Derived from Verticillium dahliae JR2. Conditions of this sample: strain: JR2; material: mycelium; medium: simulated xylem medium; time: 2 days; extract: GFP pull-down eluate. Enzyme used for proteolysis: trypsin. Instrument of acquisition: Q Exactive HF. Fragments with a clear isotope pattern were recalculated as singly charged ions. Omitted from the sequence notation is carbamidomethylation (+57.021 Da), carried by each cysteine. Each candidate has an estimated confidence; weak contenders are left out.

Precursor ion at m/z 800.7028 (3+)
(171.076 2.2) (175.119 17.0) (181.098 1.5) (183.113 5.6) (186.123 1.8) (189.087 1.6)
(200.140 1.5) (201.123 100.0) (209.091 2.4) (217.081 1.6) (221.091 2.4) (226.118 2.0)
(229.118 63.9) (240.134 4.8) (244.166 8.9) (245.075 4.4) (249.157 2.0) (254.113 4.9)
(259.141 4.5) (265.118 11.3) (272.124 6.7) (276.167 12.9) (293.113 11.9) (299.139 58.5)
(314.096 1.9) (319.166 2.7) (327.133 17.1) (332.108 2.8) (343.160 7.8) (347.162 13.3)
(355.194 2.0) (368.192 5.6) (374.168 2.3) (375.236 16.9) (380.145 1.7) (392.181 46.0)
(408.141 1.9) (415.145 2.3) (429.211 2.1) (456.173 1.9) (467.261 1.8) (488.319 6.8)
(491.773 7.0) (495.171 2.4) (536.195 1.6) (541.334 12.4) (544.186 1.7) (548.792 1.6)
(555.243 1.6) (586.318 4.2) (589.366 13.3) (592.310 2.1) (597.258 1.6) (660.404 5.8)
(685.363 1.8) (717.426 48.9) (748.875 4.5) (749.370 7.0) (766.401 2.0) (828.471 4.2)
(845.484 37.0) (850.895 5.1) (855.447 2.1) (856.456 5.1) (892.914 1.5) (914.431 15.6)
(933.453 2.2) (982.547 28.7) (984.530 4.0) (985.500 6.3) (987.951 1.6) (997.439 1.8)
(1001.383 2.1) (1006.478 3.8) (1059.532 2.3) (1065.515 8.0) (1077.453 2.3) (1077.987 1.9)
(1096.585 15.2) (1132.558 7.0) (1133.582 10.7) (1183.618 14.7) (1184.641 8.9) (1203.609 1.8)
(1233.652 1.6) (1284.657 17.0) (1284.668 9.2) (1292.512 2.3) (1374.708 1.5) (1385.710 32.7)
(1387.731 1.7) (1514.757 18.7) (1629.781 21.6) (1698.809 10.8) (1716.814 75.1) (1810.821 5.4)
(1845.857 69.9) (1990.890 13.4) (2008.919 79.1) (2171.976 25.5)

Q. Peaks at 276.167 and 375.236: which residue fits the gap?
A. A gap of 99.069 fits valine (V), residue mass 99.068.

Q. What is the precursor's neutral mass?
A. The m/z less the proton mass (1.00728), all multiplied by 3, is 2399.087 Da.

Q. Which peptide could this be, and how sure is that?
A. DLYYESDETTSNHQGATIVTR (prob. 99%)

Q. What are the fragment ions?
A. 171.076: int TS-H2O, 175.119: y_1, 189.087: int TS, 201.123: a_2, 217.081: int ES, 229.118: b_2, 245.075: int DE, 259.141: y_2-NH3, 265.118: int YE-CO, 276.167: y_2, 293.113: int YE, 299.139: int YY-CO, 314.096: int ESD-H2O, 327.133: int YY, 332.108: int ESD, 374.168: b_3-H2O, 375.236: y_3, 380.145: int YES, 392.181: b_3, 456.173: int YYE, 488.319: y_4, 491.773: y_9 2+, 495.171: int YESD, 548.792: y_10 2+, 555.243: b_4, 589.366: y_5, 592.310: y_11 2+, 660.404: y_6, 717.426: y_7, 748.875: y_14-H2O 2+, 749.370: y_14-NH3 2+, 845.484: y_8, 914.431: y_17-H2O 2+, 982.547: y_9, 1077.987: y_19-NH3 2+, 1096.585: y_10, 1183.618: y_11, 1284.668: y_12, 1385.710: y_13, 1514.757: y_14, 1629.781: y_15, 1698.809: y_16-H2O, 1716.814: y_16, 1845.857: y_17, 2008.919: y_18, 2171.976: y_19